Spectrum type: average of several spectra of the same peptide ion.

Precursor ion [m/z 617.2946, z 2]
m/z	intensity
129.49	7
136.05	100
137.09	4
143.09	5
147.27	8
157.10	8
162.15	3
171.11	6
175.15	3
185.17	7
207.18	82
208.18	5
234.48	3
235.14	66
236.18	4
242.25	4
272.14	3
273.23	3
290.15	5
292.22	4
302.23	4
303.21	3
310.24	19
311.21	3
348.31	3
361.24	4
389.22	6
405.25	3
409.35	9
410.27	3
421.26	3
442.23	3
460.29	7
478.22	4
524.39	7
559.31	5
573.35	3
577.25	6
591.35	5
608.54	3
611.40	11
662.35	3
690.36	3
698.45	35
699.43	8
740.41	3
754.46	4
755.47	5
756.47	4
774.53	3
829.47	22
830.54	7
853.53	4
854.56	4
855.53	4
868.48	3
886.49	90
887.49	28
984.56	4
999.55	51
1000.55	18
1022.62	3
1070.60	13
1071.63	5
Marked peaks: y1 = 147.27; y2 = 310.24; y3 = 409.35; y4 = 524.39; y5 = 611.40; y6 = 698.45; y7 = 829.47; y8 = 886.49; y9 = 999.55; y10 = 1070.60; b2 = 235.14; b3 = 348.31; b4 = 405.25; y2-H2O = 292.22; y8-H2O = 868.48; a2 = 207.18; y3+i = 410.27; y6+i = 699.43; y7+i = 830.54; y8+i = 887.49; y9+i = 1000.55; y10+i = 1071.63
Ranking:
1. YALGMSSDVYK	99%
Formula: C55H84N12O18S
Calculated monoisotopic mass: 1232.5747 Da
Backbone bonds with an ion: 10 of 10
Order taken from the database: none

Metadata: In terms of species, the sample is from Zea mays. Precursor fragmentation: HCD. Fragment tolerance: 0.5 m/z.